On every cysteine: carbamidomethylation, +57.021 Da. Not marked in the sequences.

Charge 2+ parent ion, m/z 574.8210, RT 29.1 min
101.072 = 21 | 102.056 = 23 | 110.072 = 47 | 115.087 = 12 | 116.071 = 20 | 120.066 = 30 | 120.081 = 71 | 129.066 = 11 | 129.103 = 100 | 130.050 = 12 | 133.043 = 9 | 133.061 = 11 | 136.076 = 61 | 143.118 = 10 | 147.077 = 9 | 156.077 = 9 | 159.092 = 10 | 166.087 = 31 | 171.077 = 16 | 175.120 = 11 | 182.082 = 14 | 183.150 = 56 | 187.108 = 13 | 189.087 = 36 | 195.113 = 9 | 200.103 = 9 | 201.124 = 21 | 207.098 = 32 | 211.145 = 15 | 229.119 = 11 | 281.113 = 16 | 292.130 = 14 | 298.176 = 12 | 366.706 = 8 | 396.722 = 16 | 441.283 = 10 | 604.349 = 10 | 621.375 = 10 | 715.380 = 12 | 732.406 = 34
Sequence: KLAQYQPIST
Assignment confidence: secure
Modifications: none
Molecular formula: C52H85N13O16
Theoretical neutral mass: 1147.6237 Da
Bond coverage: 5 of 9
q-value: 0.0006
Precursor neutral mass: 1147.627 Da
Stretches of unproven order: K1-Q4, P7-I8
Interpreted peaks: immonium Q (101.072), y1-H2O (102.056), y1 (120.066), immonium Y (136.076), y2-H2O (189.087), y2 (207.098), int. PIS (298.176), b6^2+ (366.706), b4 (441.283), b5 (604.349), b6-NH3 (715.380), b6 (732.406)

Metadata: Source organism: Macrostomum lignano. Sample conditions: strain: DV1; material: tail tissue; extract: deglycosylated. Protein digestion was performed with Lys-N. For these measurements the instrument was Q Exactive and fragmentation was done by HCD.